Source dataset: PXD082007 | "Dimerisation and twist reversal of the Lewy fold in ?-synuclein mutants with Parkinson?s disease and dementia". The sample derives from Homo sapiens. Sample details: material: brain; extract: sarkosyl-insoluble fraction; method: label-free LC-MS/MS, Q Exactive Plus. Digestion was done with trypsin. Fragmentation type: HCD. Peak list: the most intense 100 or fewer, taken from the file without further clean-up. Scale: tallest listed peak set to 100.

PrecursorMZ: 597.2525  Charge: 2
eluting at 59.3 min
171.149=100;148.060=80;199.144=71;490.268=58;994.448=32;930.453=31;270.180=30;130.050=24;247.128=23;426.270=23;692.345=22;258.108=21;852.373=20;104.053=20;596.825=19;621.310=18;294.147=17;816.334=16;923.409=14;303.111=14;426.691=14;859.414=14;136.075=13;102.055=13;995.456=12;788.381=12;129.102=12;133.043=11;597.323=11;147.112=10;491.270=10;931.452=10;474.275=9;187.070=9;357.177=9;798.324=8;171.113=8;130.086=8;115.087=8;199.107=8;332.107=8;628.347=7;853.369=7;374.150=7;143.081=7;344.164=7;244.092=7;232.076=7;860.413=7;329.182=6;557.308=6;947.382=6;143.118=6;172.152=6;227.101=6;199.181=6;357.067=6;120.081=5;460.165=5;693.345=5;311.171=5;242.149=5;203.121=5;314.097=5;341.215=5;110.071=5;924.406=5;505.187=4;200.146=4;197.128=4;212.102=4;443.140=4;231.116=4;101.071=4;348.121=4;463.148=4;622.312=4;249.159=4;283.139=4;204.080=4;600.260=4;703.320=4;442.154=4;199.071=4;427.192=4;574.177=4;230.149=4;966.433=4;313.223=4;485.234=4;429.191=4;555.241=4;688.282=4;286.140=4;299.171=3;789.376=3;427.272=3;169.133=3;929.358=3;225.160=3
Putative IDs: {"ADAVQDSEMVE": 0.99}
Error: -1.1 ppm
Intensity explained: 25%
Source protein: Elongation factor Tu, mitochondrial (TUFM, P49411)
Protein positions: 186-196
Neutral mass: 1192.490 Da
Termini: one end was not made by the enzyme
Ions assigned: 101.071 -> imm Q, 102.055 -> imm E, 104.053 -> imm M, 130.050 -> y1-H2O, 148.060 -> y1, 187.070 -> b2, 247.128 -> y2, 258.108 -> b3, 286.140 -> internal-DAV, 299.171 -> internal-AVQ, 314.097 -> internal-DSE-H2O, 329.182 -> a4, 332.107 -> internal-DSE, 348.121 -> internal-SEM, 357.177 -> b4, 460.165 -> internal-QDSE, 463.148 -> internal-DSEM, 485.234 -> b5, 600.260 -> b6, 798.324 -> b8-H2O, 816.334 -> b8, 929.358 -> b9-H2O, 947.382 -> b9